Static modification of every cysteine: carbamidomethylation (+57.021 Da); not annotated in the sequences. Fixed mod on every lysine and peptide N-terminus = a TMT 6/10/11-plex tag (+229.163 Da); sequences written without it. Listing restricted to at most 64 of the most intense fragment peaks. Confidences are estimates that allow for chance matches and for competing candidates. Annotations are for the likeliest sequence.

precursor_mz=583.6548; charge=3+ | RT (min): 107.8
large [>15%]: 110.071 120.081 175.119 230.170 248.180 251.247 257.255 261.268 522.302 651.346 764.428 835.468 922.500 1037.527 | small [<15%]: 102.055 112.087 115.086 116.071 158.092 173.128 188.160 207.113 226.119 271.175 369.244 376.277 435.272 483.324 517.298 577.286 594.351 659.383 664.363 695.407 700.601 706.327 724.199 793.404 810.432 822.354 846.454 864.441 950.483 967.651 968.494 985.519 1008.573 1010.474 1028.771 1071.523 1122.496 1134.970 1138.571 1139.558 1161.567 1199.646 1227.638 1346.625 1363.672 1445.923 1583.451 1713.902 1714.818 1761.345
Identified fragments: y1 (175.12); y3 (435.27); y4 (522.30); y5 (651.35); y6 (764.43); y7 (835.47); y8 (922.50); y9 (1037.53); y10 (1138.57); y12 (1363.67); b2 (483.32); b7 (985.52); y1-NH3 (158.09); y2-NH3 (271.18); b3-NH3 (594.35); b4-NH3 (695.41); b5-NH3 (810.43); b7-NH3 (968.49); immonium E (102.06); immonium R-NH3 (112.09); immonium F (120.08); whole tag (230.17)
Top candidate: RPQTDSALESFIR
Probability correct: 0.99
Elemental formula: C73[13C]4H126N21[15N]O24 | Error: +0.3 ppm | Backbone bonds with an ion: 11 of 12 | Residues whose order the peaks leave open: F11-I12

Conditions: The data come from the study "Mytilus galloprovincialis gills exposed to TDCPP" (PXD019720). Taxon: Mytilus galloprovincialis. Sample conditions: run type: fraction series; material: gills; mixed conditions: control, solvent control (acetone) and TDCPP 10 µg/L at 7 and 28 days; extract: high pH reversed-phase peptide fraction; fraction: fraction 5. Digest: trypsin. Source instrument: LTQ Orbitrap Elite.